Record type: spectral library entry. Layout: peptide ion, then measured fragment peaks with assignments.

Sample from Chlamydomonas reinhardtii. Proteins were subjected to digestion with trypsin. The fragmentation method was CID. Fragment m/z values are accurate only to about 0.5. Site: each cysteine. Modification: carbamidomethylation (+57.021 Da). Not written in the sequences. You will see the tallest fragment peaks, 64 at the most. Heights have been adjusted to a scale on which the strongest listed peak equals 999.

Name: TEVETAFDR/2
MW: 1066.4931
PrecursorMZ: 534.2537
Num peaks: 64
203.1 114 a2
204.4 37
231.2 378 b2
232.2 36
233.2 69
261.2 106
290.3 93 y2
308.2 44
320.2 46
325.3 61
330.2 154 b3
335.3 53
340.3 42
341.3 48
388.3 38
390.3 172
396.0 65
404.6 98
405.3 71
410.4 62
419.3 87 y7²⁺ or y3-H2O
422.3 40
436.3 151
437.2 194 y3
438.3 41 y3 iso1
447.2 47
459.2 140 b4
460.1 38 b4 iso1
467.1 136
489.3 73
490.3 118 y4-H2O
499.4 37
500.3 40
506.3 50
507.3 261
508.3 172 y4
509.3 41 y4 iso1
511.3 79
516.3 379
517.3 397
518.3 170
522.5 45
525.4 586 parent-H2O²⁺
526.2 131
558.2 45
560.4 39 b5
609.2 474 y5
610.3 96 y5 iso1
613.2 61 b6-H2O
631.3 67 b6
656.3 58
679.4 468
680.3 138
706.5 58
709.0 95
738.3 469 y6
739.3 200 y6 iso1
740.3 35
808.4 96
819.3 82
820.4 40
837.4 999 y7
838.4 439 y7 iso1
839.4 96
Reliability: very strong

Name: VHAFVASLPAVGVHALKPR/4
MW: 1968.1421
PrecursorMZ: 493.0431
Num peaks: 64
199.3 44
227.3 46
343.9 29
347.8 37
382.5 838 y11³⁺
389.4 30
390.4 55
399.2 53
404.5 236
413.5 67
420.2 29
439.5 62
445.4 29
446.3 61
449.1 18
455.2 22 b4
455.9 22
464.4 28
471.4 39
475.3 38
476.2 28
479.4 100
480.3 24
481.7 81
484.0 51
484.9 35
515.5 93
516.5 23
524.6 56
537.8 24
543.5 89
552.3 98
572.8 816 y11²⁺
573.5 676
574.7 101
575.5 77
578.4 31
581.3 999
584.4 22 y5
587.4 21
613.1 18
618.9 134
625.3 20 b6
629.5 24 y12²⁺
646.5 38
654.0 42
657.1 22
665.5 22
673.0 46 y13²⁺
675.4 19
682.4 88
683.4 20
694.3 130 b7-H2O
695.3 60 b7-H2O iso1
708.5 20
712.3 114 b7
713.3 49 b7 iso1
736.4 26
766.3 36
796.4 18
807.4 58 b8-H2O
808.4 28 b8-H2O iso1
825.4 115 b8
826.4 51 b8 iso1
Reliability: very strong

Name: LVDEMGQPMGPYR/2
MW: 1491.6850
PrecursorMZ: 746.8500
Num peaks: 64
435.3 52 y3
471.0 152
492.3 176 y4
512.3 53
546.4 83
560.3 155 a5
561.3 71
570.4 56 b5-H2O
587.4 49
588.3 92 b5
623.4 71 y5
632.4 68
640.6 74
641.4 76
645.4 98 b6
655.6 66
656.5 188
657.5 72
659.4 50
674.3 76
690.3 282 y12²⁺
691.2 74
702.3 73
703.6 94
704.4 66
711.3 89
714.4 54
715.4 49
717.3 50
718.5 86
719.4 54
720.4 999 y6
721.4 286 y6 iso1
724.6 53
726.2 88
728.5 291
729.4 298
730.3 103
732.3 73
734.4 81
737.3 99
738.0 174 parent-H2O²⁺
755.4 58 b7-H2O
756.3 61 b7-NH3
773.3 260 b7
774.3 80 b7 iso1
815.4 114
848.4 91 y7
865.7 58
902.6 178
903.6 58
905.4 308 y8
906.4 116 y8 iso1
922.5 85
925.5 71
926.4 49
1001.5 188 b9
1002.5 89 b9 iso1
1034.7 54
1036.5 103 y9
1037.5 50 y9 iso1
1079.6 78
1280.6 101 y11
1281.6 59 y11 iso1
Reliability: very strong